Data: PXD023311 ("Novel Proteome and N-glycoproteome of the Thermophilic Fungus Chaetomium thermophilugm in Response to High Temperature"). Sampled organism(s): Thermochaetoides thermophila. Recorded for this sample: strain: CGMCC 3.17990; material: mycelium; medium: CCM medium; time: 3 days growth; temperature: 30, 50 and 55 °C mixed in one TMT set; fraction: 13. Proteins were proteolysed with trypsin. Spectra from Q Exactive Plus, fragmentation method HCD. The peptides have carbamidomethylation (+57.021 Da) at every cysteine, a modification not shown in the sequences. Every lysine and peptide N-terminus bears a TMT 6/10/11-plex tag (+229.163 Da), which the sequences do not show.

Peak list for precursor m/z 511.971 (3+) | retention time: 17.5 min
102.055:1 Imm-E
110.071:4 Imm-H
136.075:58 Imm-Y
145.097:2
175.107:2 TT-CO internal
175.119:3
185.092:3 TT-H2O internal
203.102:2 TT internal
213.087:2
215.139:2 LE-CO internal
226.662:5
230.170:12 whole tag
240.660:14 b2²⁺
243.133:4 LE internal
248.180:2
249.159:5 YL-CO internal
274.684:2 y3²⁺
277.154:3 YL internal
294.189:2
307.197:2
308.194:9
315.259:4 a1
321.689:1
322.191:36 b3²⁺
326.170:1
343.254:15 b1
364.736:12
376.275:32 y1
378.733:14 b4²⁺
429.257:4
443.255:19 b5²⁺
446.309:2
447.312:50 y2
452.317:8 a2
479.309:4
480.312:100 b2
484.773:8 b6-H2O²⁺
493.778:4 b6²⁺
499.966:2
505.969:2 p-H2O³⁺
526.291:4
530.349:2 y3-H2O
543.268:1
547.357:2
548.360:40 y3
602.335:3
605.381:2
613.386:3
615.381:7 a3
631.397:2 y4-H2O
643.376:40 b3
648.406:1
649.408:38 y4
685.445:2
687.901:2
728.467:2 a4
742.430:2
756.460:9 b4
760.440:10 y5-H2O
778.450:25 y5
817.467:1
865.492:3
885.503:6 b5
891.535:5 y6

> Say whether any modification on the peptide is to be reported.
Negative.

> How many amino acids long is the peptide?
Number of residues: 9.

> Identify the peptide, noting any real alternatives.
#1 LHYLETTAK: 0.99

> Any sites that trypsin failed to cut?
Missed cleavages: none.

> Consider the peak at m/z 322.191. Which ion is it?
The peak at m/z 322.191 is assigned to b3²⁺, which represents the first 3 residues (LHY), charge 2+.